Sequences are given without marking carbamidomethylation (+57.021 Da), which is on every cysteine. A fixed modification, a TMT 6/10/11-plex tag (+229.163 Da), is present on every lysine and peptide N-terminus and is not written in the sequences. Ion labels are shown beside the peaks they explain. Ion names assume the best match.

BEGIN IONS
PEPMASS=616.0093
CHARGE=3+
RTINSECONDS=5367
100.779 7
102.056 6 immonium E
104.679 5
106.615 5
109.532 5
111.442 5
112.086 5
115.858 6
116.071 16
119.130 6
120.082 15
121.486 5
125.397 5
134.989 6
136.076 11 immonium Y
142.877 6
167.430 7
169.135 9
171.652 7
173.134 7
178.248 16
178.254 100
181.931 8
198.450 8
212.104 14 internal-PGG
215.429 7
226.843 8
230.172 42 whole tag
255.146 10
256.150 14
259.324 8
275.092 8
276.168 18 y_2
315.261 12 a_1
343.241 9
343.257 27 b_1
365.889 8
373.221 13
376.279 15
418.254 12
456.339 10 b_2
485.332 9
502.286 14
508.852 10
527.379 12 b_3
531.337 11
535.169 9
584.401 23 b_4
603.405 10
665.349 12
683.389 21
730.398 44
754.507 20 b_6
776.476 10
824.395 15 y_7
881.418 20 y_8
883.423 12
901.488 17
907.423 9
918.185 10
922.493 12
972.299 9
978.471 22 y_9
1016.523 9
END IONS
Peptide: LIAGLGNPGGQYAETR (confidence 99%)
Modified residues: only the fixed ones
Formula: C78[13C]4H133N22[15N]O25
Source protein: Peptidyl-tRNA hydrolase (pth, B8FZA5)
Residues: 3-18
Organism: Desulfitobacterium hafniense

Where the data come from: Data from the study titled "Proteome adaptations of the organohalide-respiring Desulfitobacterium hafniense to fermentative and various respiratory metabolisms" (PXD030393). Species: Desulfitobacterium hafniense DCB-2. The protein sample was treated with trypsin for digestion. Mass spectrometer: Orbitrap Fusion Lumos. Fragmentation method: HCD.